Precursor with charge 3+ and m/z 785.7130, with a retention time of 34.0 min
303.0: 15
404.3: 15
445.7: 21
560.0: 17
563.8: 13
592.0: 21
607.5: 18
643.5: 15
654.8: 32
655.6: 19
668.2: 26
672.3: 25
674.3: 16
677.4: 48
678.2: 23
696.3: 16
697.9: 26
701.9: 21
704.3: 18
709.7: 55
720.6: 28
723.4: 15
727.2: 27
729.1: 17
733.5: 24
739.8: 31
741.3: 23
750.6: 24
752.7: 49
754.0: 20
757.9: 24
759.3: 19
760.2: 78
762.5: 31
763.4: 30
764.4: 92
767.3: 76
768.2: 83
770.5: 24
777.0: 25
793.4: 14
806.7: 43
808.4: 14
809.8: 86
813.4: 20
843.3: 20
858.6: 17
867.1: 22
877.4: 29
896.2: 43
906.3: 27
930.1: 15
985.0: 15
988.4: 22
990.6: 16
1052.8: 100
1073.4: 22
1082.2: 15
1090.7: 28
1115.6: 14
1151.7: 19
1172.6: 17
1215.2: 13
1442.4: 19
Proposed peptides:
1. SYEDELTVARENALAEM[+15.9949]EIR, high, 99%
Modified residues: oxidation on M17; Share of listed intensity explained: 28%; Backbone bonds with an ion: 10 of 19; Source protein: UPF0145 protein C8U37_1214 (C8U37_1214, A0A2T5ICS8); Location: 49-68; Species: Trichococcus patagoniensis; Order not fixed by the main ion series: S1-Y2, D4-L6, R10-N12, A15-E16, M17-R20
Peak assignments: 674.3 y11++; 704.3 b12++; 709.7 y12++; 739.8 b13++; 759.3 y13++; 764.4 y6; 809.8 y14++; 877.4 y7; 896.2 b16++; 988.4 y17++; 1052.8 y18++; 1082.2 b19-H2O++

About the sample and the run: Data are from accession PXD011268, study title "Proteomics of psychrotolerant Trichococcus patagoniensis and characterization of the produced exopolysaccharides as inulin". Sample: Trichococcus patagoniensis. Experimental condition: strain: DSM 18806T; material: cells; treatment: growth at 0 °C; extract: French press lysate, in-gel tryptic digest; fraction: gel slice d. The proteins underwent trypsin digestion. Fragmentation by CID; spectra measured on LTQ Orbitrap. Expect fragment mass errors of up to 0.5 m/z.